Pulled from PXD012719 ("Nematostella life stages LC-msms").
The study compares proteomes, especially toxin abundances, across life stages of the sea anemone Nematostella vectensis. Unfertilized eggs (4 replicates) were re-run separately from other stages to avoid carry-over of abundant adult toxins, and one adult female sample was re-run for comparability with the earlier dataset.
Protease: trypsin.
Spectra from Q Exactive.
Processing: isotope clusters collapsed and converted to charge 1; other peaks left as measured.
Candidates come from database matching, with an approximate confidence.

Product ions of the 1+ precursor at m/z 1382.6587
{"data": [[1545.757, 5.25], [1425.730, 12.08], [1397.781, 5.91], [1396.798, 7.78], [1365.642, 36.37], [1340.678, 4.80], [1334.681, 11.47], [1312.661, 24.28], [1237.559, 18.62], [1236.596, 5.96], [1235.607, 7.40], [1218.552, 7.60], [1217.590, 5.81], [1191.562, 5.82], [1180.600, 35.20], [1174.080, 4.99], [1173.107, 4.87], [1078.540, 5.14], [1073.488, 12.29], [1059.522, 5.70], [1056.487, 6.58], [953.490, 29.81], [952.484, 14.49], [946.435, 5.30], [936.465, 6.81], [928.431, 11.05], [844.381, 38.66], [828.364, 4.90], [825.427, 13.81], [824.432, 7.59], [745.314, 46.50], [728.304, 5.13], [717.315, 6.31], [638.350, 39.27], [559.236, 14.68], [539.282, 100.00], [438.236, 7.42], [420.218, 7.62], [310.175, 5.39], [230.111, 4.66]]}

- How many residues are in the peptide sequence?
  11 residues in total.

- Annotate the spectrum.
  y2 (310.18) | y3 (438.24) | y4 (539.28) | y5 (638.35) | y6 (824.43) | y7 (952.48) | y9 (1180.60) | b5 (559.24) | b6 (745.31) | b7 (844.38) | b9 (1073.49) | b10-H2O (1218.55) | a6 (717.32) | precursor-NH3 (1365.64) | int TQ (230.11)

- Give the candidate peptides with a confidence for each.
  SDLDQWVTQYK 99%

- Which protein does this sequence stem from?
  F5/8 type C domain-containing protein (NEMVEDRAFT_v1g239698, A7RP38), residues 205 to 215; the same sequence is also encoded elsewhere (other genes: 1).

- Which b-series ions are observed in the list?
  b5, b6, b7 and b9.

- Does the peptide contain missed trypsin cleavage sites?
  Zero missed sites.